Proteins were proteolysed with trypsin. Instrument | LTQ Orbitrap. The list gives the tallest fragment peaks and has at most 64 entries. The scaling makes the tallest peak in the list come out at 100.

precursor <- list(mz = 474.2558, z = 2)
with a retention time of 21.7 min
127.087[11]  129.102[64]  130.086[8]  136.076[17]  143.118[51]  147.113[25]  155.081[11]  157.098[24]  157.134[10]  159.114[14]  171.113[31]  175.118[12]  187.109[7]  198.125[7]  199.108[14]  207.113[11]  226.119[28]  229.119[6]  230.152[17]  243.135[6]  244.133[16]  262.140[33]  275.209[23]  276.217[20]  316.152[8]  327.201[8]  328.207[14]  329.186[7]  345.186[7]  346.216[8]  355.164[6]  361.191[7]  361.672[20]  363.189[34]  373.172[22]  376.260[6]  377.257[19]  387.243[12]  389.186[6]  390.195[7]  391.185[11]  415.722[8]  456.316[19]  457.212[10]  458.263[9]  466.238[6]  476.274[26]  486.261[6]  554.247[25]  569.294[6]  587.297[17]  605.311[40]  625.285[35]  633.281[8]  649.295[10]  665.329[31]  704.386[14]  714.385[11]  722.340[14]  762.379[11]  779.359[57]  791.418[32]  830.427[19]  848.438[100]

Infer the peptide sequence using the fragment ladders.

Since the precursor at m/z 474.2558 has charge 2+, its neutral mass is 946.497 Da.

y-ion series, C-terminus onward, starting at 19.018 (water plus a proton):
y1 147.113: +128.095 = K
y2 262.140: +115.027 = D
y3 363.189: +101.049 = T
y4 476.274: +113.085 = L/I
y5 605.311: +129.037 = E
y6 704.386: +99.075 = V
y7 791.418: +87.032 = S
y8 848.438: +57.020 = G
From the last y ion up to MH+: 99.07 = V

In the b series, reading runs from the N-terminus and begins at a proton (1.007):
b? 157.098: +156.091 = a gap that may be R, or G + V (this step gives no order)
b? 244.133: +87.035 = S

Calculated mass 946.497 Da; matched peptide VGSVELTDK. Telling L from I takes more than these masses.

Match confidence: confident, 99%
Labelled peaks: 129.102 (a2) | 130.086 (y1-17) | 147.113 (y1) | 157.098 (b2) | 159.114 (SV-28 internal) | 187.109 (SV internal) | 226.119 (b3-18) | 229.119 (VE internal) | 243.135 (EL internal) | 244.133 (b3) | 262.140 (y2) | 316.152 (SVE internal) | 363.189 (y3) | 373.172 (GSVE internal) | 415.722 (y8-18(2+)) | 458.263 (y4-18) | 476.274 (y4) | 605.311 (y5) | 704.386 (y6) | 791.418 (y7) | 830.427 (y8-18) | 848.438 (y8)